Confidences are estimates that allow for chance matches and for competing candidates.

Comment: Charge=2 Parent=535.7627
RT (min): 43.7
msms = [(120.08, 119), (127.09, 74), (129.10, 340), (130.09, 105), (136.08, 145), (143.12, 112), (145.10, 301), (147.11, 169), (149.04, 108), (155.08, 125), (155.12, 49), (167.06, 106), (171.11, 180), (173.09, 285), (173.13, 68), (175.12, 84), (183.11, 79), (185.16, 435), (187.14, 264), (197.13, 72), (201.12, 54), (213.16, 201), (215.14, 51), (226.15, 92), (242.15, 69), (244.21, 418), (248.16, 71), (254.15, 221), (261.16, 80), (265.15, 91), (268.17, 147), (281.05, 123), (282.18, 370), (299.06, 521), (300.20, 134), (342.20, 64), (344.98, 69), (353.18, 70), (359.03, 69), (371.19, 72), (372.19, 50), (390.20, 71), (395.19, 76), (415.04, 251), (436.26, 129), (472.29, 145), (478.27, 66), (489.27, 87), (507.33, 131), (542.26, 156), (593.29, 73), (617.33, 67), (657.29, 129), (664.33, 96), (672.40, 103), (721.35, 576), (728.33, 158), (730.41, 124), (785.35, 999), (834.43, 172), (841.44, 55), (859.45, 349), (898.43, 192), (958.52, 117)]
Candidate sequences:
* ATIGADFM[+15.9949]TK: almost certain
Mods: oxidation on M8 | Elemental formula: C46H75N11O16S | Monoisotopic mass: 1069.5114 Da | Error: -0.5 ppm | Intensity explained: 42% | Backbone bonds with an ion: 8 of 9
Peak labels: 147.11 y1, 248.16 y2, 395.19 y3, 542.26 y4, 657.29 y5, 728.33 y6, 785.35 y7, 898.43 y8, 173.09 b2, 129.10 y1-18, 130.09 y1-17, 478.27 y4-64, 593.29 y5-64, 664.33 y6-64, 721.35 y7-64, 834.43 y8-64, 155.08 b2-18, 268.17 b3-18, 145.10 a2, 242.15 internal IGA, 120.08 imm F
Probable co-eluting peptide: IVELQVENK, charge 2, m/z 536.31; its peaks: 213.16 b2, 261.16 y2, 342.20 b3, 390.20 y3, 489.27 y4, 617.33 y5, 730.41 y6, 859.45 y7, 958.52 y8

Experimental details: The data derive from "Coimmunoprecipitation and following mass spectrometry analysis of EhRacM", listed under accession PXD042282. Sample organism: Entamoeba histolytica HM-1:IMSS. Conditions of this sample: strain: HM-1:IMSS; material: trophozoites; genotype: HA-EhRacM overexpression; treatment: DSP crosslinking; medium: BIS medium; extract: anti-HA co-immunoprecipitation eluate. The digest was prepared with trypsin. For these measurements the instrument was Orbitrap Fusion Lumos.